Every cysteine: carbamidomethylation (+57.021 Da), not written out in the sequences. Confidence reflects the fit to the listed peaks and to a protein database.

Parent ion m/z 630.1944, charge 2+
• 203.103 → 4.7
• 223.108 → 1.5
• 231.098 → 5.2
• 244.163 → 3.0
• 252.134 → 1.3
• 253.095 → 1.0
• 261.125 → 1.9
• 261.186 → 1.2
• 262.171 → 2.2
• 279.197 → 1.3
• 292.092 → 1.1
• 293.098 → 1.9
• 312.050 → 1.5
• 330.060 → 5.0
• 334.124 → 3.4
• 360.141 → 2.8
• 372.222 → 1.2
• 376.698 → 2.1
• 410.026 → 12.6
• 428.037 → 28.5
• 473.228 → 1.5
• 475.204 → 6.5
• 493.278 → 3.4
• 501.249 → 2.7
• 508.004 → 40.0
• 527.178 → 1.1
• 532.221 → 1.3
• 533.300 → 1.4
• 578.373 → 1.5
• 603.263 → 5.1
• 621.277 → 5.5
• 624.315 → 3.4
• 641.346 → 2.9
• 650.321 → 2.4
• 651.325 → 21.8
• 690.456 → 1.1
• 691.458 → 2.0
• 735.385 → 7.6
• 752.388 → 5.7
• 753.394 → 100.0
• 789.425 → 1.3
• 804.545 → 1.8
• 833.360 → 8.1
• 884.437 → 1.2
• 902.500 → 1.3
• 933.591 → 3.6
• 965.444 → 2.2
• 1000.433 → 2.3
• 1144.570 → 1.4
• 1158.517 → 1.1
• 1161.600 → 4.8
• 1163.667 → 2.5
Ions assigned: {"y_2+": 244.163, "y_4+": 501.249, "a_2+": 253.095}
Potential peptides:
1) S[+79.9663]LS[+79.9663]GSS[+79.9663]PCPK [0.20]
2) S[+79.9663]LSGS[+79.9663]S[+79.9663]PCPK [0.05]
3) S[+79.9663]LS[+79.9663]GS[+79.9663]SPCPK [0.05]
The peaks do not settle the modification site.
Measured neutral mass: 1258.374 Da

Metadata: The sample analysed here came from Homo sapiens. Enzymatic digestion was performed using trypsin. Acquisition instrument: Q Exactive HF-X. Multiply charged fragments may be listed at their singly charged m/z, since the data were charge-deconvoluted.